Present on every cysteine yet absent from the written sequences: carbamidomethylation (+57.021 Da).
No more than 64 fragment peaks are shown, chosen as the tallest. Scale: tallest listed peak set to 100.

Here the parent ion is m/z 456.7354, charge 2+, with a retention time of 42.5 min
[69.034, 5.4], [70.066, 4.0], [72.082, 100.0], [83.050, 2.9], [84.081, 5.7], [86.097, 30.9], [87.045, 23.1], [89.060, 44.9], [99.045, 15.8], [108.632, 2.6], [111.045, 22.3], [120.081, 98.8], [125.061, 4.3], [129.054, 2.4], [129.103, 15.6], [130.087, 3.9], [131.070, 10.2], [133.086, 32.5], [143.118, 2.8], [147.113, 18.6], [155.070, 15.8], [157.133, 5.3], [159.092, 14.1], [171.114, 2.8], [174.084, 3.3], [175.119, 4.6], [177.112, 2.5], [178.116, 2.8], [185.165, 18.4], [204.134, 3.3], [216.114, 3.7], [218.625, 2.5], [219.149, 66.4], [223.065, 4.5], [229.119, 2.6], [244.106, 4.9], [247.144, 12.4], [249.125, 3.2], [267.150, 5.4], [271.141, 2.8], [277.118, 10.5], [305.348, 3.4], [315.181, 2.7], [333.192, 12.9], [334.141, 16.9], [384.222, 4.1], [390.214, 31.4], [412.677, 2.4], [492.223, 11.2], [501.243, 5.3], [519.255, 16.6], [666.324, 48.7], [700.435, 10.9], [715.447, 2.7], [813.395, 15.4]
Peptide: VFFEGWK (prob. 0.99)
PTMs: none
Elemental formula: C47H61N9O10
Calculated monoisotopic mass: 911.4541 Da
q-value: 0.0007
Precursor neutral mass: 911.456 Da
Order taken from the database: none
What each peak is: imm V = 72.082, imm F = 120.081, a2 = 219.149, y5 = 666.324, y3 = 390.214, y1 = 147.113, int. FEG = 334.141, y4 = 519.255, y1-H2O = 129.103, y6 = 813.395, imm W = 159.092, y2 = 333.192, b2 = 247.144, int. FE = 277.118, imm K-NH3 = 84.081, y4-H2O = 501.243, int. GW = 244.106, y1-NH3 = 130.087, int. GW-CO = 216.114, int. FE-CO = 249.125, y2-H2O = 315.181

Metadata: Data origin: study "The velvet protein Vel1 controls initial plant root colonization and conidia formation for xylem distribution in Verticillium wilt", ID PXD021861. Origin (species): Verticillium dahliae JR2. The sample: strain: JR2; material: vegetative mycelium; medium: potato dextrose medium; time: 72 h growth; extract: GFP-Trap affinity pull-down eluate. Proteins were proteolysed with trypsin. The instrument in this experiment was Q Exactive HF; ions were fragmented by HCD.